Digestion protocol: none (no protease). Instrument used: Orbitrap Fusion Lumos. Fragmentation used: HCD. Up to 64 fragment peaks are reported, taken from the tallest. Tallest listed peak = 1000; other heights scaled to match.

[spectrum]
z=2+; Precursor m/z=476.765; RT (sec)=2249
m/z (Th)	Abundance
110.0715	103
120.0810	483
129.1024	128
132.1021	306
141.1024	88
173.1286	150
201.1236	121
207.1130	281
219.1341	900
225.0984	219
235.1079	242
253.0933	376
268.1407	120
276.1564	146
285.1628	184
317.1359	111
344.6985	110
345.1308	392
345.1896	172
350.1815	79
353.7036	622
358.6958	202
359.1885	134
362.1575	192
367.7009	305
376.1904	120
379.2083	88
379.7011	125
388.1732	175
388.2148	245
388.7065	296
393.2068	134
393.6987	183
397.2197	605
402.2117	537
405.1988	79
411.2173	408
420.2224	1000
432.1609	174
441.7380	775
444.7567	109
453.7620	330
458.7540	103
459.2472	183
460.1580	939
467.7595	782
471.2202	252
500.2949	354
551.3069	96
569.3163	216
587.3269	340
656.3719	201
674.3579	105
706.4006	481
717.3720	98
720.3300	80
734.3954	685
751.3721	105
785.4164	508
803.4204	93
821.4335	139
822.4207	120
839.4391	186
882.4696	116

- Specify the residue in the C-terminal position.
  The residue is leucine or isoleucine (L/I).

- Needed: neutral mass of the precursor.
  That works out to 951.515 Da: (m/z − 1.00728) × 2.

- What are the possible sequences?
  QRSKSFSL
Assignment confidence: 99%

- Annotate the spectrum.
    132.1021 y1
  219.1341 y2
  500.2949 b4
  587.3269 b5
  734.3954 b6
  367.7009 b6^2
  821.4335 b7
  411.2173 b7^2
  201.1236 y2-H2O
  268.1407 b2-NH3
  569.3163 b5-H2O
  717.3720 b6-NH3
  358.6958 b6-H2O^2
  359.1885 b6-NH3^2
  803.4204 b7-H2O
  402.2117 b7-H2O^2
  706.4006 a6
  467.7595 precursor-H2O^2
  120.0810 F immonium
Probably co-isolated: APEERPAAL, charge 2, m/z 477.26; its peaks: y6 656.3719, b7 751.3721, y7 785.4164, y8 882.4696